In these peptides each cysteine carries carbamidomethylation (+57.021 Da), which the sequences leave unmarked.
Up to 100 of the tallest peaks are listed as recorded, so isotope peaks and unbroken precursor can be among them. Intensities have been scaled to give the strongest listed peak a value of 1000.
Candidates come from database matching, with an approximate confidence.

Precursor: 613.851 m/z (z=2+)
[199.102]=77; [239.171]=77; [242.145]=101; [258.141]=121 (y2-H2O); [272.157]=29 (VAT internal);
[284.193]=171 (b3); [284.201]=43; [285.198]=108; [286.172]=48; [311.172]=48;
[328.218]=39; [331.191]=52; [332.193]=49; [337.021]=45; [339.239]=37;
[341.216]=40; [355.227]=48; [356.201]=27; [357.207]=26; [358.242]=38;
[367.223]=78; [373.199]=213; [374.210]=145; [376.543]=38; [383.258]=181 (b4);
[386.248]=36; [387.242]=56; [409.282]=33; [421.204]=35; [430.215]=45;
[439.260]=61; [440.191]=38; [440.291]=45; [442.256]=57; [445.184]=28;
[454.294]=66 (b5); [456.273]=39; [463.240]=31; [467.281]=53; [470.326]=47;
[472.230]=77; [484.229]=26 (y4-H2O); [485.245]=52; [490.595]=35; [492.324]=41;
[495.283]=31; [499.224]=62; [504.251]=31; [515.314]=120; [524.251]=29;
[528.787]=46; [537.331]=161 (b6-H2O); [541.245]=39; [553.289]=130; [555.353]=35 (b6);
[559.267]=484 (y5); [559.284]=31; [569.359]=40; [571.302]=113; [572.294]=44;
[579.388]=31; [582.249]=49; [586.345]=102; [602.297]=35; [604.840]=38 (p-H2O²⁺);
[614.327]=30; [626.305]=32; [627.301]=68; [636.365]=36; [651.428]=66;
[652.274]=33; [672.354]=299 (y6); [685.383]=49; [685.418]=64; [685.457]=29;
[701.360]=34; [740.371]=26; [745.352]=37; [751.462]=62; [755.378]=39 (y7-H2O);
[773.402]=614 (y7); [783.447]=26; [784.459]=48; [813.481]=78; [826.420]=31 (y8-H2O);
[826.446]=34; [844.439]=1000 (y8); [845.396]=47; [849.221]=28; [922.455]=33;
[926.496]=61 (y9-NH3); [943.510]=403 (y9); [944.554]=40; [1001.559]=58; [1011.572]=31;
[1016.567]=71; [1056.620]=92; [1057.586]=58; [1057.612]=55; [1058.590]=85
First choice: AVIVATLGEPEK, 0.90
PTMs: none
Formula: C55H95N13O18
Calculated monoisotopic mass: 1225.6918 Da
Share of listed intensity explained: 46%
Backbone bonds with an ion: 5 of 11
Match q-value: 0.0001
Precursor neutral mass: 1225.687 Da
Order taken from the database: A1-I3, G8-K12

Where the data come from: The peptides come from proteins digested with trypsin.